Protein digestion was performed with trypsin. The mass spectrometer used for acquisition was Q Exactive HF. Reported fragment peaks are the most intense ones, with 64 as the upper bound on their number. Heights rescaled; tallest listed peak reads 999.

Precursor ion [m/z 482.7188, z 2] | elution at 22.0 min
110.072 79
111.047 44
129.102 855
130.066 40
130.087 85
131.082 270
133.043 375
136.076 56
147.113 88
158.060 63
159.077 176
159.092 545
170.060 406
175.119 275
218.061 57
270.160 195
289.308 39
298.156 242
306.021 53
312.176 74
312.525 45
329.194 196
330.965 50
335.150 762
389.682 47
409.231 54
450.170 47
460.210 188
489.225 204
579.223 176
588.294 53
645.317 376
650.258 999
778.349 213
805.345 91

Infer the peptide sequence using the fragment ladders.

With m/z 482.7188 and charge 2+, the precursor has a neutral mass of 963.423 Da.

Here is the y series, read from the C-terminus and starting from water plus a proton (19.018):
y1 175.119: +156.101 = R
y2 335.150: +160.031 = C(+57.02)
y3 450.170: +115.020 = D
y4 579.223: +129.053 = E
y5 650.258: +71.035 = A
y6 778.349: +128.091 = K
MH+ minus the last y ion: 186.08 = W

Peptide match WKAEDC(cam)R; calc. mass 963.423 Da.

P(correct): 0.99
Fragment annotation: 133.043: imm. C(cam), 159.092: imm. W, 175.119: y1, 298.156: b2-NH3, 335.150: y2, 389.682: y6²⁺, 450.170: y3, 579.223: y4, 650.258: y5, 778.349: y6